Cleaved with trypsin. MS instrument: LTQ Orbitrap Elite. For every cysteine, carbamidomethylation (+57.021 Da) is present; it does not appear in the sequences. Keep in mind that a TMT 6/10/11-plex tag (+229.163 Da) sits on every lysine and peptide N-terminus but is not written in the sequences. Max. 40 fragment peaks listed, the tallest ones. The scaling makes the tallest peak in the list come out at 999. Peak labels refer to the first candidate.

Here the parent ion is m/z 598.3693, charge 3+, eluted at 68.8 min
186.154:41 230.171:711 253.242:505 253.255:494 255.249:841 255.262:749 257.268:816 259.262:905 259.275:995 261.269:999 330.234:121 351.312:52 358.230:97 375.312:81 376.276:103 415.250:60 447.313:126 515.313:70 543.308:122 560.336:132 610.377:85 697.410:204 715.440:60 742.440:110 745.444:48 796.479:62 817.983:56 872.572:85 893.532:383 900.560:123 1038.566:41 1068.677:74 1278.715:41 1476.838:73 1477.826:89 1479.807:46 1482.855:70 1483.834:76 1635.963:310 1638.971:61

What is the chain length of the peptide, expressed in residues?
Number of residues: 10.

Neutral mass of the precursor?
1792.086 Da, obtained as 3 × (m/z − 1.00728).

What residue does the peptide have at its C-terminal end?
That is lysine (K).

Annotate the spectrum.
376.276 = y1, 447.313 = y2, 610.377 = y3, 697.410 = y4, 796.479 = y5, 893.532 = y6, 358.230 = b1, 415.250 = b2, 543.308 = b3, 900.560 = b4, 330.234 = a1, 515.313 = a3, 872.572 = a4, 230.171 = intact tag

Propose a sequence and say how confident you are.
QGQKPVSYAK (fairly high, 90%)

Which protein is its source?
RNA (guanine-9-)-methyltransferase domain-containing protein 1 (MGAL_10B059155, A0A8B6ES01), residues 333 to 342.

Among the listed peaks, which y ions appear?
y1, y2, y3, y4, y5 and y6.

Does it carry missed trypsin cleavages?
There are none.